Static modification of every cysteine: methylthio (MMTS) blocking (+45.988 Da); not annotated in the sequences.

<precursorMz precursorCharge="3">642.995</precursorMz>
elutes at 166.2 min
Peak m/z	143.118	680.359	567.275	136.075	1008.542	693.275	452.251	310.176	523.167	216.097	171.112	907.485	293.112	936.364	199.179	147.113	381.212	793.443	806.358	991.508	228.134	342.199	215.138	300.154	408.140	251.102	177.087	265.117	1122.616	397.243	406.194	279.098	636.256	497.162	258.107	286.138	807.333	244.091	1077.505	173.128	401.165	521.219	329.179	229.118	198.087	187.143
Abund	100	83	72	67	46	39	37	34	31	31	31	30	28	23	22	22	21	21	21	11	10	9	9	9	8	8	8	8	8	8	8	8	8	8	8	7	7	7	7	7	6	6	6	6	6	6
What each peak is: 147.113 y1 | 310.176 y2 | 381.212 y3 | 452.251 y4 | 567.275 y5 | 680.359 y6 | 793.443 y7 | 907.485 y8 | 1008.542 y9 | 171.112 b2 | 286.138 b3 | 401.165 b4 | 693.275 b6 | 806.358 b7 | 991.508 y9-NH3 | 143.118 a2 | 187.143 internal-IT-CO | 198.087 internal-TN-H2O | 215.138 internal-IT | 216.097 internal-TN | 228.134 internal-NL | 229.118 internal-LD | 251.102 internal-DY-CO | 258.107 internal-DAA | 265.117 internal-YE-CO | 279.098 internal-DY | 293.112 internal-YE | 300.154 internal-IDA | 329.179 internal-ITN | 342.199 internal-LID | 406.194 internal-YEL | 408.140 internal-DYE | 521.219 internal-DYEL | 523.167 internal-DDYE | 136.075 immonium Y
Candidates:
#1 GLDDYELITNLIDAAYK (99%)
PTMs: none
Monoisotopic mass: 1925.9622 Da
Intensity explained: 88%
Protein match: N-terminal acetyltransferase B complex subunit MDM20 (MDM20, Q12387)
Position in protein: 260-276
Species: Saccharomyces cerevisiae

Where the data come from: This one is from Saccharomyces cerevisiae. The sample: material: whole cell lysate, affinity pulldown eluate; medium: YPD; time: mid-exponential phase. Proteins were subjected to digestion with trypsin. The instrument in this experiment was Q Exactive.